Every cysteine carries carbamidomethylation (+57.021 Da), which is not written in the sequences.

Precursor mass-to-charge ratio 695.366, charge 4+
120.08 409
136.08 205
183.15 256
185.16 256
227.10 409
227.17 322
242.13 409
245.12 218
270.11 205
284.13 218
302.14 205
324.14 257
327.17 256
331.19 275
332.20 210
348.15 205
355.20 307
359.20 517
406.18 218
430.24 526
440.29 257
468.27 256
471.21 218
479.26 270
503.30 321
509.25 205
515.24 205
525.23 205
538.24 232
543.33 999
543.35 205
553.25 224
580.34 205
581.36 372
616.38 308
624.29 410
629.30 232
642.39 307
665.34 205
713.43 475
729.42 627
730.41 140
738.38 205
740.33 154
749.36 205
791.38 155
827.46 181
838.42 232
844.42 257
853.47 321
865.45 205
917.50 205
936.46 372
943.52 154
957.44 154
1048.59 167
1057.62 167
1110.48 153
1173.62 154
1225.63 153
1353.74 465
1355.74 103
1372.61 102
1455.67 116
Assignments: 543.33 y5 | 729.42 y7 | 430.24 y4 | 359.20 y3 | 1353.74 y13 | 355.20 internal-PGSL | 642.39 y6 | 327.17 internal-APSA | 245.12 y2-17 | 943.52 y9
Call: EAPGSLLLCSAPSAAPEALVDSVIAPSR [probable, 90%]
Formula: C120H200N32O41S
Matched intensity: 26%
Cleavages seen: 7 of 27
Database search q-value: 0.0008
From protein: Alpha-ketoglutarate-dependent dioxygenase alkB homolog 4 (ALKBH4, Q9NXW9)
Organism: Homo sapiens
Measured neutral mass: 2777.435 Da

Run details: Source species: Homo sapiens. The digest was prepared with trypsin. Instrument | TripleTOF 5600.